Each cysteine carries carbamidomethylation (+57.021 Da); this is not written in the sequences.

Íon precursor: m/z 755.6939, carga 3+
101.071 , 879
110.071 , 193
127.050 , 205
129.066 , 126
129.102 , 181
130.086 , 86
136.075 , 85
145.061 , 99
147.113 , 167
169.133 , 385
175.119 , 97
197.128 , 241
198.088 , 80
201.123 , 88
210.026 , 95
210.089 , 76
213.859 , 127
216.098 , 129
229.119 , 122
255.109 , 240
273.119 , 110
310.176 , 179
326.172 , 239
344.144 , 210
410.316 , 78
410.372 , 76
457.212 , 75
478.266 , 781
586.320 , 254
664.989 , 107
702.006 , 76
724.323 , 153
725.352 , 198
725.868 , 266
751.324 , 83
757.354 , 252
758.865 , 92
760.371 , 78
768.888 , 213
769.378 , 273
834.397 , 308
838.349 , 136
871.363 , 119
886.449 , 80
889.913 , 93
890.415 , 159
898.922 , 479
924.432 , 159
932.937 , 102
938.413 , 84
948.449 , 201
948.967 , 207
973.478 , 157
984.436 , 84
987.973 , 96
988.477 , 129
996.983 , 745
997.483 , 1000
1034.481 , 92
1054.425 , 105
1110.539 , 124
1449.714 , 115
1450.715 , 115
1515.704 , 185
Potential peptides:
1. GSQPVEMSPIEHSHRDPAYK (prob. 99%)
Formula: C97H149N29O32S
Bonds covered: 13 of 19
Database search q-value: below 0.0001
Protein match: Dynein intermediate chain 3, ciliary (DPMN_181571, A0A9D4DEQ3)
Precursor neutral mass: 2264.060 Da
Fragment matches: {"147.113": "y1", "310.176": "y2", "478.266": "y4", "886.449": "y7", "973.478": "y8", "1110.539": "y9", "1449.714": "y12", "725.352": "y12++", "768.888": "y13++", "834.397": "y14++", "898.922": "y15++", "948.449": "y16++", "996.983": "y17++", "664.989": "y17+++", "145.061": "b2", "273.119": "b3", "129.102": "y1-H2O", "130.086": "y1-NH3", "760.371": "y13-NH3++", "889.913": "y15-H2O++", "890.415": "y15-NH3++", "987.973": "y17-H2O++", "988.477": "y17-NH3++", "127.050": "b2-H2O", "255.109": "b3-H2O", "169.133": "int PV-CO", "197.128": "int PV", "198.088": "int SQ-H2O", "201.123": "int VE-CO", "216.098": "int SQ", "229.119": "int VE", "326.172": "int PVE", "457.212": "int PVEM", "101.071": "Imm-Q", "110.071": "Imm-H", "136.075": "Imm-Y", "997.483": "y17++ isotope", "1450.715": "y12 isotope"}

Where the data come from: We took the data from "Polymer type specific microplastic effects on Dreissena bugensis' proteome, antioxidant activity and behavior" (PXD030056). The sample originates from Dreissena rostriformis bugensis. Sample conditions: material: digestive gland. Digest: trypsin. Tandem mass spectra were obtained on Q Exactive HF-X.